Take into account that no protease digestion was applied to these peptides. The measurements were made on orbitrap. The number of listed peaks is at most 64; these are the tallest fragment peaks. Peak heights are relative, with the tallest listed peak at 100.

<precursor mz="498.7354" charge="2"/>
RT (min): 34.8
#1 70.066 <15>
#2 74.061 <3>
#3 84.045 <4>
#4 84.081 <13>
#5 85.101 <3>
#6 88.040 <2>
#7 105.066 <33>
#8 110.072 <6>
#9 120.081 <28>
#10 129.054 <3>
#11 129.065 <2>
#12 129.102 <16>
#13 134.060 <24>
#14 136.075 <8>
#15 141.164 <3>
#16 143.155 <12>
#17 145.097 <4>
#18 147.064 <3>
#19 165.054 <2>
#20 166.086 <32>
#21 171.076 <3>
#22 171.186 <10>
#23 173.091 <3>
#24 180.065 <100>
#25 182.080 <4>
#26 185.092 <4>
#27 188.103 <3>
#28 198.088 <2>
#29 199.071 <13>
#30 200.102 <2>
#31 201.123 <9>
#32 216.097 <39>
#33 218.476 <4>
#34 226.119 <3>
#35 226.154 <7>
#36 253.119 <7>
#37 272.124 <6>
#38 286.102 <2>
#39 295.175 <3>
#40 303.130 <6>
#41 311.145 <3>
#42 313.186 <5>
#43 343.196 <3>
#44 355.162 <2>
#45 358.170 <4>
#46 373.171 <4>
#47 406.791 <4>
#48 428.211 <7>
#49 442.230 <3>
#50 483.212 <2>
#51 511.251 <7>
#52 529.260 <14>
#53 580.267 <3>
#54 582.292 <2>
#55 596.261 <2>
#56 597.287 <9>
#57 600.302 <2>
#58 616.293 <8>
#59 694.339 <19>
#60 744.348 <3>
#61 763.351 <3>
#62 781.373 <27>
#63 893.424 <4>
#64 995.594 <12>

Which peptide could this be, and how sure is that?
SQSPKDTSF
Confidence in the match: 0.99
Competing matches: -

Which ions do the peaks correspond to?
y1 +F 166.086; y2 +S 253.119; y5 +KDT 597.287; y6 +P 694.339; y7 +S 781.373; b2 +SQ 216.097; b3 +S 303.130; b7 744.348; b2-H2O 198.088; b2-NH3 199.071; b3-NH3 286.102; b5-NH3 511.251; a2 188.103; int(SPK-H2O) 295.175; int(SPK) 313.186; int(SPKD) 428.211; int(PKDT) 442.230; int(PKDTS) 529.260; imm P 70.066; imm T 74.061; imm Q-NH3 84.045; imm K-NH3 84.081; imm D 88.040; imm F 120.081

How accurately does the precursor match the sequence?
The theoretical value, m/z 498.7353, yields a relative error of +0.3 ppm.